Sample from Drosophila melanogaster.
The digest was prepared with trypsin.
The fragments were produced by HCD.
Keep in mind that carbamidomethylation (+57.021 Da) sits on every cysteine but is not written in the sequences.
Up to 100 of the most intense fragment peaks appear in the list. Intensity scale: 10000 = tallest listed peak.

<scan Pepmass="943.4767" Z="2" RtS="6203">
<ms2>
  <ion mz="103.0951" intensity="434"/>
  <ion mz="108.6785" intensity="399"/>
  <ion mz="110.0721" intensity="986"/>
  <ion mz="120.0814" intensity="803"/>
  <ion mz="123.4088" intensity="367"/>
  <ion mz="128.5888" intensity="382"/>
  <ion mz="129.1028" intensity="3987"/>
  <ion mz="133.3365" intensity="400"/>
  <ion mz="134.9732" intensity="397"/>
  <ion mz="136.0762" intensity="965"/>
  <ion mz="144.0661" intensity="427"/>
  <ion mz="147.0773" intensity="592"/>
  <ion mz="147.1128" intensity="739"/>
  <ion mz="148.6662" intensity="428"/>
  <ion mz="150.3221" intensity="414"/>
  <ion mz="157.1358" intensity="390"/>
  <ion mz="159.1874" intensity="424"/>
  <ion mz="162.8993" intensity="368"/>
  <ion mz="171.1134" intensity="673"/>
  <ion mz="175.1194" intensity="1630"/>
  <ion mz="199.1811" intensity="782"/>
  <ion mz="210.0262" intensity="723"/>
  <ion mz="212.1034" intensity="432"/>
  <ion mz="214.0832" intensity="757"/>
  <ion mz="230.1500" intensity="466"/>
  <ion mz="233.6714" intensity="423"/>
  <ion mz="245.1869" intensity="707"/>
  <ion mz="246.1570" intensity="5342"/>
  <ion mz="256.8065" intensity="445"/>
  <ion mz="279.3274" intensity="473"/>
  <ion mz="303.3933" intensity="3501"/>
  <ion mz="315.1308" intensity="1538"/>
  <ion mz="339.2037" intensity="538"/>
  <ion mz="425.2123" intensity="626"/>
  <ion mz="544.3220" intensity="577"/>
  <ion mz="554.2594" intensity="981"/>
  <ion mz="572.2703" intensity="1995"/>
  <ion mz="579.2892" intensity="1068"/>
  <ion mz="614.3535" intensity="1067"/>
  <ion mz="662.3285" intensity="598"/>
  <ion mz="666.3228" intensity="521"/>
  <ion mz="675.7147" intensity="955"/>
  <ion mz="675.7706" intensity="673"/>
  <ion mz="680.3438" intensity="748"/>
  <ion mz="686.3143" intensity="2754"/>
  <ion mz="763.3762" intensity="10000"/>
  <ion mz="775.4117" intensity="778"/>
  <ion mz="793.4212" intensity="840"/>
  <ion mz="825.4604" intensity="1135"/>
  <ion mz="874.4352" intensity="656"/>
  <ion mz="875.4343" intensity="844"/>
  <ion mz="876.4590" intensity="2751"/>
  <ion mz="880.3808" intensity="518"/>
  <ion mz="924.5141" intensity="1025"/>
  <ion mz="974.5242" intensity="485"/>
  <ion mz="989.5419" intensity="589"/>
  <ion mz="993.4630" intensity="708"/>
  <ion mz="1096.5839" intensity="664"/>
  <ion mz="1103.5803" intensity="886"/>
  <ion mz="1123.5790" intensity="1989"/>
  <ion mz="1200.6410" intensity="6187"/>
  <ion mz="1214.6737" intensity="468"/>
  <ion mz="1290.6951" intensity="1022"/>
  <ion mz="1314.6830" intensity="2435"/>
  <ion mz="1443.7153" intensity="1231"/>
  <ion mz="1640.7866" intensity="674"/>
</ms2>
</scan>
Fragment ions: 175.1194 is y1, 246.1570 is y2, 579.2892 is y5, 666.3228 is y6, 763.3762 is y7, 876.4590 is y8, 989.5419 is y9, 1103.5803 is y10, 1200.6410 is y11, 1314.6830 is y12, 1443.7153 is y13, 214.0832 is b3, 315.1308 is b4, 572.2703 is b6, 686.3143 is b7, 1123.5790 is b11, 1640.7866 is b16, 425.2123 is b5-H2O, 554.2594 is b6-H2O, 880.3808 is b9-NH3, 993.4630 is b10-NH3, 212.1034 is int(NP), 230.1500 is int(TK), 120.0814 is F immonium
Proposed sequence: (+27.99)-GAGTKENPNLIPSAFDAR
Confidence: very likely, 85%
Mods: formylation on the N-terminus
Molecular formula: C81H128N24O28
Monoisotopic mass: 1884.9330 Da
Matched intensity: 59%
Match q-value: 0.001
Precursor neutral mass: 1884.939 Da